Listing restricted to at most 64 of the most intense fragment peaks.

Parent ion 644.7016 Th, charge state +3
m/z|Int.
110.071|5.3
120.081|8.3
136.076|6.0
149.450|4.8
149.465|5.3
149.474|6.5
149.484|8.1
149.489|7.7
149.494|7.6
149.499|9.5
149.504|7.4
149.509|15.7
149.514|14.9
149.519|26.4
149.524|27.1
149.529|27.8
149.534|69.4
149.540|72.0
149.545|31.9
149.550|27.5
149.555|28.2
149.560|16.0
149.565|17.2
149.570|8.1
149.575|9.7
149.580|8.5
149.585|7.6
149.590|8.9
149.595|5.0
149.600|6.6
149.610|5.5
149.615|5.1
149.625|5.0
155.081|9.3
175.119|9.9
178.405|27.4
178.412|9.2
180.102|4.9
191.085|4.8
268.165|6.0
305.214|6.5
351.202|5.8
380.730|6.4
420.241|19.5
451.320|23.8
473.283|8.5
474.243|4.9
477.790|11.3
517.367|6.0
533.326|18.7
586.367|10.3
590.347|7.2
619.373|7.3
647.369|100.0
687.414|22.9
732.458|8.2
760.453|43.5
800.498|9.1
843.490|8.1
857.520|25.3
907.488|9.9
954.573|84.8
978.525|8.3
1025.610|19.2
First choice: [TMTpro]-DLNLM[Oxidation]APGLTIQAVR
Conf.: 99%
Alternatives: none close
Modified residues: a TMTpro tag on the N-terminus and oxidation on M5
Theoretical neutral mass: 1931.0835 Da
Precursor mass error: -0.3 ppm
Cleavages seen: 12 of 14
Organism: Homo sapiens
Residues the ladder does not order: Q12-V14
Fragment matches:
b3 647.369
y9 954.573
b4 760.453
y8 857.520
y6 687.414
b1 420.241
y10 1025.610
b2 533.326
y9(2+) 477.790
y5 586.367
y1 175.119
b5 907.488
y7 800.498
y4 473.283
b6 978.525
a4 732.458
b5-CH4SO 843.490
a3 619.373
cleaved tag 305.214
int. PGL 268.165

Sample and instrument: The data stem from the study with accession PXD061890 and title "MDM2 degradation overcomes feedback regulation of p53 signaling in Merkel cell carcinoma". In terms of species, the sample is from Homo sapiens. The proteins were cleaved with trypsin. Precursors were fragmented using HCD; instrument: Orbitrap Fusion Lumos.